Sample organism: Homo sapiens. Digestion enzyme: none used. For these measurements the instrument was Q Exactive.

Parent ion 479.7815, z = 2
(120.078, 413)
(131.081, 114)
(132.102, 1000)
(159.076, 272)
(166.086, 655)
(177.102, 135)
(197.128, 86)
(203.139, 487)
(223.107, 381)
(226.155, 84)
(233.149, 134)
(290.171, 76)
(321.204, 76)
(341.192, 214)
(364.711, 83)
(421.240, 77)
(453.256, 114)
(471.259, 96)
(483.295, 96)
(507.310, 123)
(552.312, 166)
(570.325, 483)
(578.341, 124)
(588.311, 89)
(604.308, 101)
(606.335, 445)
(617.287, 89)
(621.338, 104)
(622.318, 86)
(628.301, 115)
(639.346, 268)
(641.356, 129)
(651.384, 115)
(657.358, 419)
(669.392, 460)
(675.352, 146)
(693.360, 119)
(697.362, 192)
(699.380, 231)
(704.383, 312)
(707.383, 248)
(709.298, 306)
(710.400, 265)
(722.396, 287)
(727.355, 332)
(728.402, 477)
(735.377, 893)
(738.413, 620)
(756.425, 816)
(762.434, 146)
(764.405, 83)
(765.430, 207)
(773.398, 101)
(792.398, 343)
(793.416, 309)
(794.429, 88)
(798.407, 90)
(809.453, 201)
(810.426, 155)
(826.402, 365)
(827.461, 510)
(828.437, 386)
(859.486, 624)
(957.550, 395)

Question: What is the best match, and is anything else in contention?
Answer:
  VPKSASVSAL	very strong, 99%

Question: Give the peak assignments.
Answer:
132.102 → y1
756.425 → b8
859.486 → y9
738.413 → b8-H2O
827.461 → b9
203.139 → y2
570.325 → b6
669.392 → b7
809.453 → b9-H2O
552.312 → b6-H2O
762.434 → y8
651.384 → b7-H2O
471.259 → internal PKSAS
483.295 → b5
197.128 → b2
421.240 → y9-H2O(2+)
290.171 → y3
Likely co-fragmented peptide: SPRPPAEGF/2 at m/z 479.24, with y1 166.086, y2 223.107, b3 341.192, b6 606.335, b7 735.377, y7 773.398, b8 792.398